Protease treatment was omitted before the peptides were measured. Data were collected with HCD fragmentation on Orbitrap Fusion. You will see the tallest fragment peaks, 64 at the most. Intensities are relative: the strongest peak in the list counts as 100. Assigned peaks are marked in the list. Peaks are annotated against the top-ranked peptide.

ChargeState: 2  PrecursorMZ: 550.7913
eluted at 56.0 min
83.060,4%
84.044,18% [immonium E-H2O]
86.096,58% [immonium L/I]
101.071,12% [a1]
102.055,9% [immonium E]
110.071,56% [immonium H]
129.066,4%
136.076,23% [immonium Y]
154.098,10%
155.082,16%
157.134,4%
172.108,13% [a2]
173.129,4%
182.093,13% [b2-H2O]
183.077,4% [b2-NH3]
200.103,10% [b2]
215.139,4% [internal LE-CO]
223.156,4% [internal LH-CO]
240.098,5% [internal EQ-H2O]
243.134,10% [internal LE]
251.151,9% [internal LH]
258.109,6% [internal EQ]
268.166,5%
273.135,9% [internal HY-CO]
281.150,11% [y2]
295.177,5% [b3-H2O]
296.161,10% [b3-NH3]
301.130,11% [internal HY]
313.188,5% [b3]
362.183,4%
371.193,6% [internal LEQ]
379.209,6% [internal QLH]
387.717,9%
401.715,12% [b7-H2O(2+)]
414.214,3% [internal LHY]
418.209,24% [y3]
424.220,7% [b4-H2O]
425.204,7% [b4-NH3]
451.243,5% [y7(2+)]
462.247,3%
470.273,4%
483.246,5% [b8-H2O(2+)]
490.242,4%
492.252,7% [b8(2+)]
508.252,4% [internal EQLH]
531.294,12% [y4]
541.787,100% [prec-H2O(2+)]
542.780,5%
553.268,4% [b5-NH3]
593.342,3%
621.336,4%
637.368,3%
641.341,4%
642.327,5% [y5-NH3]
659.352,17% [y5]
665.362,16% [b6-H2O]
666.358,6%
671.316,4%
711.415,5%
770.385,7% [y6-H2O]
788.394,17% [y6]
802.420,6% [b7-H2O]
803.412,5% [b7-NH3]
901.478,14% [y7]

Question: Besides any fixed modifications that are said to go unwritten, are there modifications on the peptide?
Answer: No, there is none to report.

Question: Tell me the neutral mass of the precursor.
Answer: In daltons, 1099.568, from (m/z − 1.00728) × 2.

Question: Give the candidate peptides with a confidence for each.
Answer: QALEQLHYV
Chance of being right: 99%

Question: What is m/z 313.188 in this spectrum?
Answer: Peak m/z 313.188 -> b3: the first 3 residues (QAL), charge 1+.

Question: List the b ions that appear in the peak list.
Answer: b2, b3 and b8.

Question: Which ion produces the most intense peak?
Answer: Ion: prec-H2O(2+). m/z: 541.787. Corresponds to the whole peptide after loss of water.

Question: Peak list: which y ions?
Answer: y2, y3, y4, y5, y6 and y7.